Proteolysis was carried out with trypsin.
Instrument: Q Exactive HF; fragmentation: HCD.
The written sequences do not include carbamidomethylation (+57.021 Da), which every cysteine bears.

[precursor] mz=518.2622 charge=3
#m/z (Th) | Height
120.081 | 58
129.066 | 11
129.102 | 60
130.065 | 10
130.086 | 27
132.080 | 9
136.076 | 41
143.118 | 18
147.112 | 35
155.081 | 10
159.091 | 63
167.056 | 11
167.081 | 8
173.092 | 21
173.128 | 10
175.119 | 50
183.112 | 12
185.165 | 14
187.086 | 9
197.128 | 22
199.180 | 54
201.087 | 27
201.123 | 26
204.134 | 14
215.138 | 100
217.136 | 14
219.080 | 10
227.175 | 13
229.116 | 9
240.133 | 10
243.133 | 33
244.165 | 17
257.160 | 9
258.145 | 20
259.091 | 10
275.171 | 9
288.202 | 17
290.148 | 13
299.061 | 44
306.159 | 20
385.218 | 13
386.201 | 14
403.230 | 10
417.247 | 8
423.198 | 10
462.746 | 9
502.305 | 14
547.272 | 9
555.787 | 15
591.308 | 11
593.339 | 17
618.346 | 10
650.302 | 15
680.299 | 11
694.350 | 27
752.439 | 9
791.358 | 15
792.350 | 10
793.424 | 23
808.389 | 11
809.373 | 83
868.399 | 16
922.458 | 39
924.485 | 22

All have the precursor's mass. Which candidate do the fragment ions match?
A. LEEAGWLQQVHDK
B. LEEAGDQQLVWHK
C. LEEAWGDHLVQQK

Option C. The matched b and y ions number 4 for A, 4 for B and 9 for C.

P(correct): 0.99
Annotation: y1 +K 147.11; y2 +Q 275.17; y3 +Q 403.23; y6 +HLV 752.44; y8 +GD 924.49; y8++ 462.75; y9++ +W 555.79; y10++ +A 591.31; b2 +LE 243.13; y1-H2O 129.10; y1-NH3 130.09; y2-H2O 257.16; y2-NH3 258.15; y3-H2O 385.22; y3-NH3 386.20; y9-NH3++ 547.27; a2 215.14; int GDHL 423.20; W immonium 159.09